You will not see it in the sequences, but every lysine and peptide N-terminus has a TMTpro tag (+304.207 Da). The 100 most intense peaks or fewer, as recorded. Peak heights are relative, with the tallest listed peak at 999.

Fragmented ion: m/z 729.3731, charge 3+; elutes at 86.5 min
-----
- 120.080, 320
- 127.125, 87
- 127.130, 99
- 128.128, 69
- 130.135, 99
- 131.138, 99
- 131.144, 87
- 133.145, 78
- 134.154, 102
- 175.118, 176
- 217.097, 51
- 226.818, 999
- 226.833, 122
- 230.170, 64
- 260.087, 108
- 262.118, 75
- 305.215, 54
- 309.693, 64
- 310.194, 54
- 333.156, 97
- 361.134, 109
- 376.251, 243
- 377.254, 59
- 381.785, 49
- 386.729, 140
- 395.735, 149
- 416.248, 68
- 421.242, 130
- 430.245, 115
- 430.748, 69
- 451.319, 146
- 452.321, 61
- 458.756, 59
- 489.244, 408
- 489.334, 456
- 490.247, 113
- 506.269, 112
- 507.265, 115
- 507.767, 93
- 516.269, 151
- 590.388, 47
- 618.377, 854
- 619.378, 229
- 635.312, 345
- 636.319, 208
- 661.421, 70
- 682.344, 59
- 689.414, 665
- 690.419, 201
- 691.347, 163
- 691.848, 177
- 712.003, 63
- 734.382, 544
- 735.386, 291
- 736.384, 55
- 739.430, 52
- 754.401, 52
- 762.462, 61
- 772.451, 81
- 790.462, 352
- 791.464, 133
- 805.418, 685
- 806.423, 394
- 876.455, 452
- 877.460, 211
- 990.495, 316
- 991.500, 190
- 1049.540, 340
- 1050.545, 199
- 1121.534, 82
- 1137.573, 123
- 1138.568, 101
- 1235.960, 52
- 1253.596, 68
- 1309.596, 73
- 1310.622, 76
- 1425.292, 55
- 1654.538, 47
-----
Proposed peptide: ALEATSGDFNAAVEW[Dioxidation]LR - 0.90
Formula: C90[13C]7H149N23[15N]2O32; Monoisotopic mass: 2185.0976 Da; Precursor mass error: -0.1 ppm; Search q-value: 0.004; Protein match: Elongation factor Ts (tsf, P61331); Organism: Bdellovibrio bacteriovorus; Residues whose order the peaks leave open: S6-D8, W15-L16
Fragment assignments:
| m/z | ion |
|---|---|
| 175.118 | y1 |
| 506.269 | y3 |
| 635.312 | y4 |
| 734.382 | y5 |
| 805.418 | y6 |
| 876.455 | y7 |
| 990.495 | y8 |
| 1137.573 | y9 |
| 376.251 | b1 |
| 489.334 | b2 |
| 618.377 | b3 |
| 689.414 | b4 |
| 790.462 | b5 |
| 1049.540 | b8 |
| 489.244 | y3-NH3 |
| 772.451 | b5-H2O |
| 661.421 | a4 |
| 762.462 | a5 |
| 260.087 | int SGD |
| 262.118 | int FN |
| 333.156 | int FNA |
| 361.134 | int TSGD |
| 120.080 | immonium F |
| 305.215 | cleaved tag |
| 127.125 | reporter ion |
| 127.130 | reporter ion |
| 128.128 | reporter ion |
| 130.135 | reporter ion |
| 131.138 | reporter ion |
| 131.144 | reporter ion |
| 133.145 | reporter ion |
| 134.154 | reporter ion |
| 377.254 | b1+i |
| 490.247 | y3-NH3+i |
| 619.378 | b3+i |
| 636.319 | y4+i |
| 690.419 | b4+i |
| 735.386 | y5+i |
| 736.384 | y5+2i |
| 791.464 | b5+i |
| 806.423 | y6+i |
| 877.460 | y7+i |
| 991.500 | y8+i |
| 1050.545 | b8+i |
| 1138.568 | y9+i |

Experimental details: The digest was prepared with trypsin. Tandem mass spectra were obtained on Orbitrap Fusion Lumos.